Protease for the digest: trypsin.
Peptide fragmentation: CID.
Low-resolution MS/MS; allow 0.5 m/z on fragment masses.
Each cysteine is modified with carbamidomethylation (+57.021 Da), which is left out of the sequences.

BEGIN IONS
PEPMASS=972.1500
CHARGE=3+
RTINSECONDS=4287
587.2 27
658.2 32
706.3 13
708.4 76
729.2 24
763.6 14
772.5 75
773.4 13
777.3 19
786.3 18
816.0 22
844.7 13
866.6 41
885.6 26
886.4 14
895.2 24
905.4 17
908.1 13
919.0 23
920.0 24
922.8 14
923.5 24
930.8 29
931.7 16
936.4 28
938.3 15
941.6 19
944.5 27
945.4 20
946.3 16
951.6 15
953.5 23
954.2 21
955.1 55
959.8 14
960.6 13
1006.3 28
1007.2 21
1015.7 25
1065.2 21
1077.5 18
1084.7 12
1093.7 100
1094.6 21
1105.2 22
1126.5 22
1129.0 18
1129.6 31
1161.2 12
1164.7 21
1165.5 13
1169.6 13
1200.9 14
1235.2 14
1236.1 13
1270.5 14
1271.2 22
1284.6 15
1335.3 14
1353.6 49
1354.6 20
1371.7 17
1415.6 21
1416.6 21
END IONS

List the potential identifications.
1. [Acetyl]-MEAAAAAAGVQLGTSKPQIATQAEMAEAR (almost certain)

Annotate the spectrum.
1093.7 = y21^2, 708.4 = y13^2, 772.5 = y14^2, 955.1 = b20^2, 1353.6 = b15-H2O, 866.6 = y16^2, 658.2 = b7, 1006.3 = y9, 587.2 = b6, 1015.7 = y19^2, 729.2 = b8, 1126.5 = b12, 816.0 = y15^2, 1271.2 = y26^2, 1105.2 = b23^2, 1065.2 = y20^2, 1415.6 = y13, 1416.6 = y13 13C, 1007.2 = y9 13C, 1164.7 = y23^2, 1354.6 = b15-H2O 13C, 777.3 = y7, 786.3 = b9, 1129.0 = y22^2, 1077.5 = y10, 1371.7 = b15 or y28^2, 905.4 = y8, 1284.6 = b14, 951.6 = y18^2, 1235.2 = b25^2, 1335.3 = b27^2, 1270.5 = b26^2, 1169.6 = b24^2, 706.3 = y6

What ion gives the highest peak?
The peak at m/z 1093.7 is the ion y21^2, which here means the last 21 residues (GVQLGTSKPQIATQAEMAEAR), charge 2+.